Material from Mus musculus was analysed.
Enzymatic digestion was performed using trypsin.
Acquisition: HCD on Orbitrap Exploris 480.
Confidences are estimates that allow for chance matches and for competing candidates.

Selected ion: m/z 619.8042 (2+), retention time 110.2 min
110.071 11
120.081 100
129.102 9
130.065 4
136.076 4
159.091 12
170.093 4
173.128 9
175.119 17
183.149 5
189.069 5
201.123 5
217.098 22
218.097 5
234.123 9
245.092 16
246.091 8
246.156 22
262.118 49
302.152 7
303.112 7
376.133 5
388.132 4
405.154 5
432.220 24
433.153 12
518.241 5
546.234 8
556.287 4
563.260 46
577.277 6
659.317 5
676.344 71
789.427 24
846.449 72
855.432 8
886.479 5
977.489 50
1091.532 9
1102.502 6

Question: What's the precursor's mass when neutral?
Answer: 1237.594 Da [(m/z − 1.00728) × 2].

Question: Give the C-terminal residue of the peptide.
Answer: R, arginine.

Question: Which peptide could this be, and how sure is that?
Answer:
#1 FNMGLLMGEAR (confidence 99%)

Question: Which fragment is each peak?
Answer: y1+ at 175.119; y2+ at 246.156; y4+ at 432.220; y7+ at 789.427; y8+ at 846.449; y9+ at 977.489; y10+ at 1091.532; b2+ at 262.118; b5+ at 563.260; b6+ at 676.344; b2-NH3+ at 245.092; b3-NH3+ at 376.133; b4-NH3+ at 433.153; b5-NH3+ at 546.234; b6-NH3+ at 659.317; a2+ at 234.123; internal-MG at 189.069; internal-NM-CO at 218.097; internal-NM at 246.091; internal-MGL at 302.152; internal-NMG at 303.112; imm. F at 120.081

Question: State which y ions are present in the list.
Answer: y1, y2, y4, y7, y8, y9 and y10.

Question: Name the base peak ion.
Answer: m/z 120.081 corresponds to imm. F, i.e. the immonium ion of phenylalanine.